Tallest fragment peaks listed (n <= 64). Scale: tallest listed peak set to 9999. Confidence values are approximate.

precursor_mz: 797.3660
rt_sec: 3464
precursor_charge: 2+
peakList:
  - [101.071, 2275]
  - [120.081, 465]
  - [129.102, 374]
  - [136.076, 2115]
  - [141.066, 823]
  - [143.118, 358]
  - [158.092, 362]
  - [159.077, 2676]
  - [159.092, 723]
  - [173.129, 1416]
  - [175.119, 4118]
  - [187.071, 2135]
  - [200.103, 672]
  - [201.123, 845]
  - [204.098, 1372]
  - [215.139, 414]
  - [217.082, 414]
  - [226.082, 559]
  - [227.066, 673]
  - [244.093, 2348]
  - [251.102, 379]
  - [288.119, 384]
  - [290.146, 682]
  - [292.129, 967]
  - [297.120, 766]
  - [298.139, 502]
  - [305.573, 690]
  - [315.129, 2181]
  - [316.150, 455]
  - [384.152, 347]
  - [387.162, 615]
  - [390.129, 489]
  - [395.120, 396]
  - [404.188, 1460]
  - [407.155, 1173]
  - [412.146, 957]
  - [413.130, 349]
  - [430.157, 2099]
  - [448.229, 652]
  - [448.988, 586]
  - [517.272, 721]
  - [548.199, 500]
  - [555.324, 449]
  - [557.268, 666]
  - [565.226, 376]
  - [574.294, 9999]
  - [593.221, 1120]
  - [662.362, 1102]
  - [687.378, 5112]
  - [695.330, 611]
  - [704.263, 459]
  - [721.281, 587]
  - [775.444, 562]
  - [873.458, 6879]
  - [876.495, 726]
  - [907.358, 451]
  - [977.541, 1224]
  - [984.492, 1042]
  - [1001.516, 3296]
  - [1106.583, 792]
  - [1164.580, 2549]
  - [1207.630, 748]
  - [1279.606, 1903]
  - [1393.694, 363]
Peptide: N[Deamidated]AQDYQWIGLNDR (high)
Mods: deamidation on N1; Formula: C69H100N20O24; Theoretical neutral mass: 1592.7219 Da; Precursor mass error: -2.8 ppm; Share of listed intensity explained: 77%; Cleavages seen: 11 of 12; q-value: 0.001; From protein: Aggrecan core protein (Acan, Q61282); Organism: Mus musculus
Peak assignments: 101.071 = Imm-Q, 136.076 = Imm-Y, 158.092 = y1-NH3, 159.077 = a2, 159.092 = Imm-W, 175.119 = y1, 187.071 = b2, 200.103 = AQ internal, 244.093 = QD internal, 290.146 = y2, 292.129 = YQ internal, 297.120 = b3-H2O, 315.129 = b3, 387.162 = y3-NH3, 404.188 = y3, 407.155 = QDY internal, 412.146 = b4-H2O, 413.130 = b4-NH3, 430.157 = b4, 517.272 = y4, 557.268 = y5-NH3, 565.226 = a5, 574.294 = y5, 593.221 = b5, 687.378 = y6, 695.330 = y11-H2O++, 721.281 = b6, 873.458 = y7, 907.358 = b7, 984.492 = y8-NH3, 1001.516 = y8, 1164.580 = y9, 1279.606 = y10

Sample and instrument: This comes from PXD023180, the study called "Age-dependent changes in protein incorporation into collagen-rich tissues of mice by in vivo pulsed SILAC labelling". The sample comes from Mus musculus. The sample: treatment: pulsed SILAC heavy lysine diet. The sample was digested using trypsin. Ions fragmented via HCD.